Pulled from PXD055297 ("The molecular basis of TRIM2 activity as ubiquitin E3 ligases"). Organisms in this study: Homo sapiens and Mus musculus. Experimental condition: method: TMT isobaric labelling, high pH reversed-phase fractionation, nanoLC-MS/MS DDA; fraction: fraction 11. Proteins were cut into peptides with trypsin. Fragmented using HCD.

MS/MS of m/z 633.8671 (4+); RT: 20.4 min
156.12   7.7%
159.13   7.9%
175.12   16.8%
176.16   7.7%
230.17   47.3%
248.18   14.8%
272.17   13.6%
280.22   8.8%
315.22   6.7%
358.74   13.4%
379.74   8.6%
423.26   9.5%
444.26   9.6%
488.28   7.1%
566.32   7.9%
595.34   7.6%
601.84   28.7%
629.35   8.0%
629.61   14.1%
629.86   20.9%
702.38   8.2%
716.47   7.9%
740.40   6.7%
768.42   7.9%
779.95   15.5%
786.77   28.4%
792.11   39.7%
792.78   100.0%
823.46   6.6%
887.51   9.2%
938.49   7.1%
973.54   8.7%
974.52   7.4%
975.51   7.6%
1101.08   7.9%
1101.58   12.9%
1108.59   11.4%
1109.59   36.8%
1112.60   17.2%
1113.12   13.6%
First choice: [+229.1629]-K[+229.1629]EEEGQK[+229.1629]EEEK[+229.1629]PR - firm, 99%
PTMs: a TMT 6/10/11-plex tag on the N-terminus, a TMT 6/10/11-plex tag on K1, a TMT 6/10/11-plex tag on K7 and a TMT 6/10/11-plex tag on K11
Elemental formula: C98[13C]16H190N24[15N]4O35
Monoisotopic mass: 2531.4367 Da
Error: +1.0 ppm
Share of listed intensity explained: 33%
Bond coverage: 8 of 12
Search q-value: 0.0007
Source protein: PC4 and SFRS1-interacting protein (Psip1, Q99JF8)
Organism: Mus musculus
Neutral mass: 2531.439 Da
Order not shown by the fragments: K1-E2, G5-E8
Peak identities: 230.17 -> intact tag, 629.86 -> parent-NH3++++ iso1, 175.12 -> y1, 779.95 -> y9++, 629.61 -> parent-NH3++++, 272.17 -> y2, 358.74 -> b2++, 444.26 -> y5++, 423.26 -> b3++, 887.51 -> y5, 379.74 -> y4++, 629.35 -> parent-H2O++++, 716.47 -> b2, 315.22 -> y3++, 823.46 -> b8++